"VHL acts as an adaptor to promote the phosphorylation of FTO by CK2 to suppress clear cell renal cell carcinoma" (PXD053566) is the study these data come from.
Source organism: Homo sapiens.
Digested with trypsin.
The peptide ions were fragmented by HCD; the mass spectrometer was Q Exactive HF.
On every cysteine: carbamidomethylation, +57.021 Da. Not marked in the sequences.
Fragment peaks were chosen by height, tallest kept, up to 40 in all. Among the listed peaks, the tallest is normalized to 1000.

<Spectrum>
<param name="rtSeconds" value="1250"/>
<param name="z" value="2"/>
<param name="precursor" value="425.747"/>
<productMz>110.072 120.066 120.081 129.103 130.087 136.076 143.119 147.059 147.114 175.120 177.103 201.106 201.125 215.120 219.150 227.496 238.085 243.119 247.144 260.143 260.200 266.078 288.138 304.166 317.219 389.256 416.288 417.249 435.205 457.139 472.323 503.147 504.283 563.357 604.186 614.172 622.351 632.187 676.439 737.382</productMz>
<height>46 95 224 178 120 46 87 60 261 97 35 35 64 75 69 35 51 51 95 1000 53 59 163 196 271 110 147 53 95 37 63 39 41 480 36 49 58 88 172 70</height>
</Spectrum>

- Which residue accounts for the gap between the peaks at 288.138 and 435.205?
  That is a gap of 147.067, so it matches phenylalanine (F) (residue mass 147.068).

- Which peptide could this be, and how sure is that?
  (carb)-MIFVGIK (fairly confident)

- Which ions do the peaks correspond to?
  147.114 (y1) | 260.200 (y2) | 317.219 (y3) | 416.288 (y4) | 563.357 (y5) | 676.439 (y6) | 288.138 (b2) | 435.205 (b3) | 129.103 (y1-H2O) | 130.087 (y1-NH3) | 147.059 (a1) | 260.143 (a2) | 219.150 (internal FV-CO) | 247.144 (internal FV) | 304.166 (internal FVG) | 417.249 (internal IFVG) | 120.081 (F immonium)

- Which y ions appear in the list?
  y1, y2, y3, y4, y5 and y6.

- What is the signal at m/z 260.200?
  For m/z 260.200, the assignment is y2: the last 2 residues (IK), charge 1+.

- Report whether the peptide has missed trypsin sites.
  There are none.

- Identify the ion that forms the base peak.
  The m/z 260.143 peak is a2, meaning the first 2 residues (MI), charge 1+, minus CO.